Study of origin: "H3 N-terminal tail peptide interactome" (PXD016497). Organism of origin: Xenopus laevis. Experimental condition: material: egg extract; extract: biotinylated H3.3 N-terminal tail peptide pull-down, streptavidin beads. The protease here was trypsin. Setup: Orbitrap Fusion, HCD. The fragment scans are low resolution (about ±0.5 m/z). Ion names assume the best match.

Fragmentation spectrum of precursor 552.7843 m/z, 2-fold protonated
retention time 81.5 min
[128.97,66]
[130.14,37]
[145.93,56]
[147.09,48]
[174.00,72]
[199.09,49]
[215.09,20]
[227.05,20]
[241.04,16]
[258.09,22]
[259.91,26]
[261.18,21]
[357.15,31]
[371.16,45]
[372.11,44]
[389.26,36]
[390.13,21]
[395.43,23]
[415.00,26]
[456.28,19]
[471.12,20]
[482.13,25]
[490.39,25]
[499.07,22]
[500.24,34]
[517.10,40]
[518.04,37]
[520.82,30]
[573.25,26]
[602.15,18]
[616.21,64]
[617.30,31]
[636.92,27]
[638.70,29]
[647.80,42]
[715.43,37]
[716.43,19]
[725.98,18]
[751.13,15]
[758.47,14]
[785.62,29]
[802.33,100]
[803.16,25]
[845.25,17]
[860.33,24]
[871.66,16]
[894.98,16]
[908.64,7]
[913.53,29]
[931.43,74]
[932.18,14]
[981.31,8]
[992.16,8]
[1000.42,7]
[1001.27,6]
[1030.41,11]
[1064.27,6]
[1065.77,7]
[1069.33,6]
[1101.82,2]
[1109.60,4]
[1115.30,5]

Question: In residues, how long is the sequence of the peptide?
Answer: 9 residues.

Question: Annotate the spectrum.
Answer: 128.97 = y1-H2O, 145.93 = a1, 174.00 = b1, 259.91 = y2, 389.26 = y3, 471.12 = b4-H2O, 517.10 = y4, 616.21 = y5, 617.30 = y5 isotope, 715.43 = y6, 716.43 = y6 isotope, 802.33 = y7, 803.16 = y7 isotope, 845.25 = b7, 913.53 = y8-H2O, 931.43 = y8

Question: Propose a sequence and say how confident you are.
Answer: {"[Acetyl]-MESVVQELK": "99%"}

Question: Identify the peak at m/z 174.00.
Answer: m/z 174.00 represents b1, namely the first residue (M), charge 1+.

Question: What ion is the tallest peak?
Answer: The peak at m/z 802.33 is assigned to y7, which represents the last 7 residues (SVVQELK), charge 1+.